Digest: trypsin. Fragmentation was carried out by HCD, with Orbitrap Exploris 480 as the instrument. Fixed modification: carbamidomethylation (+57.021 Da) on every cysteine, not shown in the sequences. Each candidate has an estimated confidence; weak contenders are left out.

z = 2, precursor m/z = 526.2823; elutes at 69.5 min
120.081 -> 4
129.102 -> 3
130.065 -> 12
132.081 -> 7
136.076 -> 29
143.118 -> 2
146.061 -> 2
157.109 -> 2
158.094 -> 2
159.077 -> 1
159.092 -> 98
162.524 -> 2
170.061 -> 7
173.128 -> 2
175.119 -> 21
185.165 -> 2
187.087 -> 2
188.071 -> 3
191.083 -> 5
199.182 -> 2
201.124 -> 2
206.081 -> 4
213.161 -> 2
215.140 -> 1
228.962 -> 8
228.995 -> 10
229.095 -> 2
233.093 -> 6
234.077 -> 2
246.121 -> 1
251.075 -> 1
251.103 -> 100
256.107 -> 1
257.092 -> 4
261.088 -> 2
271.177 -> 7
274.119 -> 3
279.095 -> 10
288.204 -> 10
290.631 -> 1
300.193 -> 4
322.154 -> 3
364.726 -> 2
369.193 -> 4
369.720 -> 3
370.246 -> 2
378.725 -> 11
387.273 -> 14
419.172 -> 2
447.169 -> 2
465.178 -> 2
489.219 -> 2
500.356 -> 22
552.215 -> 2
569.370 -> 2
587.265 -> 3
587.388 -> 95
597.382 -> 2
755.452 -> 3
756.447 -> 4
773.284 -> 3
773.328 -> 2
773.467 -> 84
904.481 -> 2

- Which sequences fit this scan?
  #1 DYWSLVIR, high

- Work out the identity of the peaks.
  Imm-Y at 136.076, y1-H2O at 157.109, y1-NH3 at 158.094, Imm-W at 159.092, internal SL-CO at 173.128, y1 at 175.119, internal LV-CO at 185.165, internal SL at 201.124, internal LV at 213.161, a2 at 251.103, internal WS-H2O at 256.107, b2-H2O at 261.088, y2-NH3 at 271.177, internal WS at 274.119, b2 at 279.095, y2 at 288.204, internal SLV at 300.193, y3-NH3 at 370.246, y6-NH3^2 at 378.725, y3 at 387.273, b3-H2O at 447.169, b3 at 465.178, y4 at 500.356, b4 at 552.215, y5 at 587.388, y6-H2O at 755.452, y6-NH3 at 756.447, y6 at 773.467

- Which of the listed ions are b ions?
  b2, b3 and b4.